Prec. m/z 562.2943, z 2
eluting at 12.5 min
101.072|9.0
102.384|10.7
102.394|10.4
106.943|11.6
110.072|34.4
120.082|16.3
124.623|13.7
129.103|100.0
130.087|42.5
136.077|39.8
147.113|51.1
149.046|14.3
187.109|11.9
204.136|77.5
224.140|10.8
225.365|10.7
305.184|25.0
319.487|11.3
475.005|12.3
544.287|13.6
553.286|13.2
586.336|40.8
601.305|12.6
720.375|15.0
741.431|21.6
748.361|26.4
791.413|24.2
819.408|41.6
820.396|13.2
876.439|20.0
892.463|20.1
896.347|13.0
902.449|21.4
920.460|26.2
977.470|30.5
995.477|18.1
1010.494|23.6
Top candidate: LSDREFATGK [confident]
Elemental formula: C48H78N14O17; Monoisotopic mass: 1122.5669 Da; Precursor error: +6.3 ppm; Intensity explained: 64%; Backbone bonds with an ion: 6 of 9; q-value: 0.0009; Order not shown by the fragments: S2-E5
Matched peaks:
120.082 immonium F
129.103 y_1-H2O
130.087 y_1-NH3
147.113 y_1
187.109 y_2-NH3
204.136 y_2
305.184 y_3
553.286 precursor-H2O++
601.305 b_5
720.375 a_6
748.361 b_6
791.413 y_7-NH3
819.408 b_7
892.463 a_8
902.449 b_8-H2O
920.460 b_8
977.470 b_9
1010.494 y_9

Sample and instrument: Organism(s): Saccharomyces cerevisiae. Recorded for this sample: material: mitochondria; genotype: fmp40 deletion; method: Orbitrap Exploris 480, DDA positive mode. Protease for the digest: trypsin. The peptide ions were fragmented by HCD.